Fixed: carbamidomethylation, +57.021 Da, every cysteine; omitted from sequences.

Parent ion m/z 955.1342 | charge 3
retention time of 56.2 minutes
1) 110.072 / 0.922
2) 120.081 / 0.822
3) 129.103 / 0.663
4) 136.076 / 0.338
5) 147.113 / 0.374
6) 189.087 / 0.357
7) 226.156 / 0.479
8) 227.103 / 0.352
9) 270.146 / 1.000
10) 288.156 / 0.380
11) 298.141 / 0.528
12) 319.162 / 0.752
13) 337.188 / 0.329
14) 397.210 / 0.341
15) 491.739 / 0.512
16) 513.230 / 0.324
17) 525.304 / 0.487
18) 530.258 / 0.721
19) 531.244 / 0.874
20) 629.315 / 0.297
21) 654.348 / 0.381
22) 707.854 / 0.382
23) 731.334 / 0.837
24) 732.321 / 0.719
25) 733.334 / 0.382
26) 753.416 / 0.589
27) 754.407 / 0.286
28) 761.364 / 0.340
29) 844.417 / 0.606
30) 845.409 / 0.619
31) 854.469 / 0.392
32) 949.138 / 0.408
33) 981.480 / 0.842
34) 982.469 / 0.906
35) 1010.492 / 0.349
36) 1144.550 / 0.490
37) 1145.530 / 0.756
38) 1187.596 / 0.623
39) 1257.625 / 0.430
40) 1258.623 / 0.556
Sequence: KPEAVEVTFADFDGVLYHISNPN(+0.98)GDK
Assignment confidence: moderate
Other possibilities: KPEAVEVTFADFDGVLYHISN(+0.98)PNGDK, very low
Positional isomers that this scan does not fully resolve.
Measured neutral mass: 2862.381 Da
Interpreted peaks (best match):
110.072 → H immonium
120.081 → F immonium
129.103 → y1-H2O
136.076 → Y immonium
147.113 → y1
226.156 → b2
227.103 → internal PE
298.141 → internal PEA
319.162 → y3
337.188 → b3-H2O
397.210 → internal PEAV
491.739 → y9++
513.230 → y5-H2O
525.304 → b5
531.244 → y5
654.348 → b6
707.854 → y13++
732.321 → y7
753.416 → b7
845.409 → y8
854.469 → b8
949.138 → parent-H2O+++
982.469 → y9
1145.530 → y10
1187.596 → b11
1258.623 → y11

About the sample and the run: The sample originates from Homo sapiens. Ion dissociation was performed by HCD.